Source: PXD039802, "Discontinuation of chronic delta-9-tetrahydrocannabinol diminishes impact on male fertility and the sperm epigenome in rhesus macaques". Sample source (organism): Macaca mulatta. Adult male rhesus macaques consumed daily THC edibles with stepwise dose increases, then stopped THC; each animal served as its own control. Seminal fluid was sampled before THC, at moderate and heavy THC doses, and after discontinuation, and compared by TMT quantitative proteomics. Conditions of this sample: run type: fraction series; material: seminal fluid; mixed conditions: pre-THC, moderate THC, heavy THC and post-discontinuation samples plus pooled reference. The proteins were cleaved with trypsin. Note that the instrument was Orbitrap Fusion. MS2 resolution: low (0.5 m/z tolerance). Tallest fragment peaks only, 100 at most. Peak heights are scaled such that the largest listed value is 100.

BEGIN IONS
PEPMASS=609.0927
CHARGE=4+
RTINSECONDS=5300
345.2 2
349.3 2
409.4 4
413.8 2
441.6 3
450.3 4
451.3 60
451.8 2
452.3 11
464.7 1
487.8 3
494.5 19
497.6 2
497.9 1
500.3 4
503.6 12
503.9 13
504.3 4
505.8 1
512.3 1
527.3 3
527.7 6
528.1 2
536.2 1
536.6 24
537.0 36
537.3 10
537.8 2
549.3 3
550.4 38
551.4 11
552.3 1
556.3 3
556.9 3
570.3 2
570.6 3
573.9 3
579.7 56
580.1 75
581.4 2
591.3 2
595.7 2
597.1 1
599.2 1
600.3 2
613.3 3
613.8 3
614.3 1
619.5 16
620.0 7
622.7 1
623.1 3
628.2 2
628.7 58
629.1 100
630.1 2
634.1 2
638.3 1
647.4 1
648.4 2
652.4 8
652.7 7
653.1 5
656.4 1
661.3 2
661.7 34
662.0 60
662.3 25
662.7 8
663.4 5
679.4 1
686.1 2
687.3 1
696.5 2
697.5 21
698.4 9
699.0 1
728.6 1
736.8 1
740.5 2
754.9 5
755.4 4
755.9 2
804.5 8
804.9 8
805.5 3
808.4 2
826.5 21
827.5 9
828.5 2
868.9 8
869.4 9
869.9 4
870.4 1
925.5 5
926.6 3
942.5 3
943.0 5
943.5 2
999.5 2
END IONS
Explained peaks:
451.3 y1
503.9 b10+++
537.0 b11+++
550.4 y2
551.4 y2 isotope
579.7 b12+++
629.1 b13+++
662.0 y8++ or b9++
697.5 y3
698.4 y3 isotope
804.5 b11++
826.5 y4
827.5 y4 isotope
869.4 b12++
925.5 y5
926.6 y5 isotope
Peptide: [TMTpro]-RLDGIDHNPWVEFVK[TMTpro] [99%]
Modified residues: a TMTpro tag on the N-terminus and a TMTpro tag on K15 | Intensity explained: 49% | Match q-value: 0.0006 | Measured neutral mass: 2432.342 Da